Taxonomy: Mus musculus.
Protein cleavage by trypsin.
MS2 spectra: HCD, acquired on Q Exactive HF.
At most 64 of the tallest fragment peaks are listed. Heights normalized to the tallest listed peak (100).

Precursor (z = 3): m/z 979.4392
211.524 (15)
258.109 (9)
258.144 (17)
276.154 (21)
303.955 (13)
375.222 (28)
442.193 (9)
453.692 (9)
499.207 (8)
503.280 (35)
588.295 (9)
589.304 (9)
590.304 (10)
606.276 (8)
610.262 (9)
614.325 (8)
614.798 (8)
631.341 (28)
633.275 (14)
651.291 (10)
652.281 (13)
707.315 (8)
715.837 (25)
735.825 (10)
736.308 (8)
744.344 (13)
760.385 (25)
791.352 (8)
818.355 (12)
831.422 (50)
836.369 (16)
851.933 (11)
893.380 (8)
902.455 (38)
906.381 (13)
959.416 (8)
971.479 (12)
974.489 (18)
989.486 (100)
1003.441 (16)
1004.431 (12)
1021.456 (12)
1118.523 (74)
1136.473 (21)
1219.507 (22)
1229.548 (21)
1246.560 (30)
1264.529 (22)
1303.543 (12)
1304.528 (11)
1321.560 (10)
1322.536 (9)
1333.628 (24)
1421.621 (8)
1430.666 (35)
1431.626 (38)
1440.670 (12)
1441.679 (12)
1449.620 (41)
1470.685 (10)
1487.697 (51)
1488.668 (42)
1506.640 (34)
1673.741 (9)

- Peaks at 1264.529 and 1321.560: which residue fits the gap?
  The gap amounts to 57.031; the matching residue is glycine (G) at residue mass 57.021.

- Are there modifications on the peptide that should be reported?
  No reportable modification.

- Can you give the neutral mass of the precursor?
  2935.296 Da, from (m/z − 1.00728) × 3.

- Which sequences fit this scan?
  ETPWHGQGQDQGQGPSQESAAEQGAVEK, probability 99%

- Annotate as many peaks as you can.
  989.486: y10
1118.523: y11
1487.697: y15
831.422: y8
1449.620: b13
1431.626: b13-H2O
902.455: y9
1430.666: y14
503.280: y5
1506.640: b14
631.341: y6
375.222: y3
760.385: y7
715.837: y14++
1333.628: y13
1264.529: b11
1229.548: y12-NH3
276.154: y2
1136.473: b10
258.144: y2-H2O
836.369: b7
1003.441: b9-H2O
633.275: b5-H2O
652.281: b12-H2O++
744.344: y15++
971.479: y10-H2O
1004.431: b9-NH3
1303.543: b12-H2O
818.355: b7-H2O
1021.456: b9
1304.528: b12-NH3
735.825: y15-NH3++
1470.685: y15-NH3
651.291: b5
1321.560: b12
258.109: internal QE
442.193: internal PSQE
707.315: y14-NH3++
1421.621: a13
614.325: y6-NH3
893.380: b8
614.798: y12-H2O++
606.276: internal PWHGQ

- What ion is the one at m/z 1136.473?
  m/z 1136.473 corresponds to b10, i.e. the first 10 residues (ETPWHGQGQD), charge 1+.